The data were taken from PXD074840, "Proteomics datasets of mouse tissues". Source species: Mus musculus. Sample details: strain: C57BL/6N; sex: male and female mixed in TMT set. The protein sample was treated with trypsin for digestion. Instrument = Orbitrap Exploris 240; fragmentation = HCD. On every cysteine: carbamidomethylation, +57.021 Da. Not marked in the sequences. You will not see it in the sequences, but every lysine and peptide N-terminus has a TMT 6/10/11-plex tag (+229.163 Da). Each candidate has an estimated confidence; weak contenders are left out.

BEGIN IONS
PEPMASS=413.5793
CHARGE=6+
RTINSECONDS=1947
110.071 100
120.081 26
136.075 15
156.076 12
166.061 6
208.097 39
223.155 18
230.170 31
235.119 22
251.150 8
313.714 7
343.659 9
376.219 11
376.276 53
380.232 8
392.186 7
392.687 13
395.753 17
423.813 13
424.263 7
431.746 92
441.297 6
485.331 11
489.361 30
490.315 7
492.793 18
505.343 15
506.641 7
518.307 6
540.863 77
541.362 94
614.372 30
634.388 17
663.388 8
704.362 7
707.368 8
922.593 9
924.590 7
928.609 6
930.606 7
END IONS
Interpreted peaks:
- 376.28: y1 +K
- 663.39: y4 +GTE
- 424.26: y5²⁺ +R(+28.03)
- 492.79: y6²⁺ +H
- 634.39: y9²⁺ +GLL
- 506.64: y11³⁺ +HI
- 431.75: b3²⁺ +KCD
- 518.31: int. PHIGL
- 110.07: imm(H)
- 230.17: tag ion
Match: KCDPHIGLLHR(+28.03)GTEK
Estimated probability: 90%
PTMs: dimethylation on R11
Elemental formula: C101[13C]12H189N28[15N]3O28S
Theoretical neutral mass: 2475.4353 Da
Intensity explained: 38%
Species: Mus musculus
Order not shown by the fragments: K1-D3, H5-I6, G7-L9, G12-E14